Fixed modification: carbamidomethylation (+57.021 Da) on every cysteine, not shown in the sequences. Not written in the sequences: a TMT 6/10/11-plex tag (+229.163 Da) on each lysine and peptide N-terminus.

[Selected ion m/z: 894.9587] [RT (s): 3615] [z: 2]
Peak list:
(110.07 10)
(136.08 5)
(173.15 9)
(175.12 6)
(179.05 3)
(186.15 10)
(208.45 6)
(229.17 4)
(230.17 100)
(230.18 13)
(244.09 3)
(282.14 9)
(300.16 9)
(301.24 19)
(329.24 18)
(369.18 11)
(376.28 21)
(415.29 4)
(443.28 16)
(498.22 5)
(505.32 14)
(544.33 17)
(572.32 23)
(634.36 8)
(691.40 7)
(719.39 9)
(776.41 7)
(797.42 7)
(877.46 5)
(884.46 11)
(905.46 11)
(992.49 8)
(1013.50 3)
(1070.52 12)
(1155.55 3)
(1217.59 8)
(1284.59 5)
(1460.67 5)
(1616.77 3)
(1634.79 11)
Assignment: VNEFGESYEEK
Conf.: 99%
Modified residues: only the fixed ones
Theoretical neutral mass: 1787.8983 Da
Error: +2.5 ppm
Cleavages seen: 10 of 10
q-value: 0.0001
Taxon: Homo sapiens
Stretches of unproven order: none
Identified fragments: y1 at 376.28, y2 at 505.32, y3 at 634.36, y4 at 797.42, y5 at 884.46, y6 at 1013.50, y7 at 1070.52, y8 at 1217.59, y10 at 1460.67, b1 at 329.24, b2 at 443.28, b3 at 572.32, b4 at 719.39, b5 at 776.41, b6 at 905.46, b7 at 992.49, b8 at 1155.55, b9 at 1284.59, a1 at 301.24, a2 at 415.29, a3 at 544.33, a4 at 691.40, a6 at 877.46, NE internal at 244.09, Y immonium at 136.08, whole tag at 230.17

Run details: The sample was taken from Homo sapiens. Recorded for this sample: run type: fraction series; material: cells; fraction: 1. The proteins underwent trypsin digestion. Instrument: Q Exactive HF (fragmentation by HCD).